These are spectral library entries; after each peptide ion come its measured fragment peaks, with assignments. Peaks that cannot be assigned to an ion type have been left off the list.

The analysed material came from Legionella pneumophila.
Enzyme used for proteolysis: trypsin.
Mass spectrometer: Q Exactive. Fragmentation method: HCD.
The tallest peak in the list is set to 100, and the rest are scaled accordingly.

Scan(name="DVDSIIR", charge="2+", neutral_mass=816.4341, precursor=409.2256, data={158.09: (1.4, "y1-NH3+"), 173.13: (2.2, "internal-SI-CO"), 175.07: (3.6, "internal-DS-CO"), 175.12: (11.1, "y1+"), 187.11: (100.0, "a2+"), 199.18: (7.3, "internal-II-CO"), 201.12: (1.5, "internal-SI"), 203.07: (1.2, "internal-DS"), 215.10: (12.7, "b2+"), 227.18: (2.2, "internal-II"), 271.18: (5.0, "y2-NH3+"), 288.20: (5.0, "y2+"), 298.14: (2.6, "internal-DSI-H2O"), 316.15: (3.1, "internal-DSI"), 330.13: (1.6, "b3+"), 401.29: (4.5, "y3+"), 488.32: (23.3, "y4+"), 585.34: (4.9, "y5-H2O+"), 586.32: (1.5, "y5-NH3+"), 603.35: (72.9, "y5+")})
Probability: 99%

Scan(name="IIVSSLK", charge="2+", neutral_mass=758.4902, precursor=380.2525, data={129.10: (9.4, "y1-H2O+"), 130.09: (4.4, "y1-NH3+"), 147.11: (13.2, "y1+"), 173.13: (14.7, "internal-SL-CO"), 185.17: (4.5, "internal-IV-CO"), 187.11: (2.4, "internal-VS"), 199.18: (84.1, "a2+"), 201.12: (4.2, "internal-SL"), 213.16: (3.2, "internal-IV"), 227.18: (20.4, "b2+"), 242.19: (1.5, "y2-H2O+"), 256.13: (13.1, "internal-VSS-H2O"), 260.20: (8.6, "y2+"), 274.14: (5.8, "internal-VSS"), 329.22: (1.2, "y3-H2O+"), 347.23: (11.6, "y3+"), 387.22: (3.0, "internal-IVSS"), 416.25: (1.8, "y4-H2O+"), 434.26: (21.5, "y4+"), 482.30: (1.4, "b5-H2O+"), 515.32: (5.2, "y5-H2O+"), 533.33: (100.0, "y5+"), 628.40: (1.4, "y6-H2O+"), 646.41: (33.7, "y6+")})
Probability: 99%

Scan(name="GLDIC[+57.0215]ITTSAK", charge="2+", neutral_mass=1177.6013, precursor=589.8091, data={129.10: (7.7, "y1-H2O+"), 130.09: (3.4, "y1-NH3+"), 133.04: (3.2, "imm. C(cam)"), 143.12: (100.0, "a2+"), 147.11: (10.0, "y1+"), 171.11: (38.5, "b2+"), 201.12: (48.3, "y2-NH3+"), 218.15: (2.5, "y2+"), 229.12: (8.1, "internal-LD"), 246.13: (7.6, "internal-IC[+57.0215]-CO"), 274.12: (8.1, "internal-IC[+57.0215]"), 286.14: (59.8, "b3+"), 302.17: (7.7, "y6-NH3++"), 305.18: (14.8, "y3+"), 371.23: (10.3, "a4+"), 375.17: (3.3, "internal-C[+57.0215]IT"), 389.15: (3.3, "internal-DIC[+57.0215]"), 390.70: (2.9, "y7++"), 399.22: (2.3, "b4+"), 406.23: (16.4, "y4+"), 507.28: (36.9, "y5+"), 559.26: (2.0, "b5+"), 620.36: (29.8, "y6+"), 780.39: (85.0, "y7+"), 893.48: (23.0, "y8+"), 990.49: (3.4, "y9-H2O+"), 1008.50: (38.9, "y9+")})
Probability: 99%

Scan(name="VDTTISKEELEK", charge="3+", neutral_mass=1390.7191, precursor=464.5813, data={102.06: (8.7, "imm. E"), 129.10: (45.7, "y1-H2O+"), 130.09: (32.4, "y1-NH3+"), 147.11: (40.9, "y1+"), 173.13: (2.8, "internal-IS-CO"), 175.11: (15.4, "internal-TT-CO"), 185.09: (8.6, "internal-TT-H2O"), 187.11: (41.4, "a2+"), 187.14: (24.8, "internal-TI-CO"), 189.09: (15.7, "internal-DT-CO"), 197.13: (2.0, "internal-TI-H2O"), 199.07: (11.5, "internal-DT-H2O"), 201.12: (7.1, "internal-IS"), 203.10: (20.1, "internal-TT"), 215.10: (40.7, "b2+"), 215.14: (8.9, "internal-TI"), 216.13: (8.9, "internal-SK"), 217.08: (13.4, "internal-DT"), 243.13: (2.6, "internal-EL"), 258.14: (14.3, "y2-H2O+"), 276.16: (12.3, "y2+"), 300.12: (51.9, "internal-DTT-H2O"), 316.15: (2.7, "b3+"), 318.13: (14.0, "internal-DTT"), 354.17: (2.4, "internal-EEL-H2O"), 372.18: (4.9, "internal-EEL"), 389.24: (13.0, "y3+"), 399.19: (2.6, "b4-H2O+"), 431.21: (2.8, "internal-DTTI"), 431.73: (8.0, "y7++"), 488.27: (15.8, "y8++"), 500.27: (6.0, "y4-H2O+"), 518.28: (10.7, "y4+"), 529.79: (7.3, "y9-H2O++"), 538.80: (22.5, "y9++"), 580.31: (1.8, "y10-H2O++"), 580.82: (2.5, "y10-H2O++ isotope"), 589.32: (29.0, "y10++"), 629.32: (8.7, "y5-H2O+"), 637.83: (24.5, "y11-H2O++"), 646.83: (41.9, "y11++"), 775.42: (25.1, "y6+"), 844.44: (7.6, "y7-H2O+"), 862.45: (100.0, "y7+"), 957.52: (2.3, "y8-H2O+"), 975.54: (37.4, "y8+"), 1076.59: (15.0, "y9+")})
Probability: 99%